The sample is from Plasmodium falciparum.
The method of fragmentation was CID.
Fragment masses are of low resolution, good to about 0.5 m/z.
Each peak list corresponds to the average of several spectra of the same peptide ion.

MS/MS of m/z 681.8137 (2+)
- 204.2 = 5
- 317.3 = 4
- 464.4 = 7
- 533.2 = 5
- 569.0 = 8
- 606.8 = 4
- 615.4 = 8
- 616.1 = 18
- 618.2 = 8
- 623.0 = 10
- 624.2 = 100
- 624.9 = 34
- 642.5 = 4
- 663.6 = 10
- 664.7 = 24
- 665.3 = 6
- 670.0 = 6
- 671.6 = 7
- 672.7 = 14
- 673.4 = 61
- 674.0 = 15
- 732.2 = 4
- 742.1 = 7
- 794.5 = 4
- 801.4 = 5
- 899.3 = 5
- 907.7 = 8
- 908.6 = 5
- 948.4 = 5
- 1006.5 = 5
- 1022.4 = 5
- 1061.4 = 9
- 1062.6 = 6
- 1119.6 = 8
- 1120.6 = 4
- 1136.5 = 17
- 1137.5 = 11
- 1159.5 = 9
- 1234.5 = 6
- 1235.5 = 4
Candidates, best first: {"KNNNFNS[+79.9663]FIGK": "99%"}
PTMs: phosphorylation on S7; Molecular formula: C57H88N17O20P; Bonds covered: 7 of 10; Residues the ladder does not order: N4-F5, G10-K11
Annotation:
204.2  y2
317.3  y3
464.4  y4
1006.5  y8
1234.5  y10
618.2  b5
732.2  b6
899.3  b7
1159.5  b9
533.2  y5-H3PO4
794.5  y7-H3PO4
1022.4  y9-H3PO4
1136.5  y10-H3PO4
569.0  y10-H3PO4++
801.4  b7-H3PO4
948.4  b8-H3PO4
1061.4  b9-H3PO4
672.7  precursor-H2O++
1062.6  b9-H3PO4 13C
1137.5  y10-H3PO4 13C
1235.5  y10 13C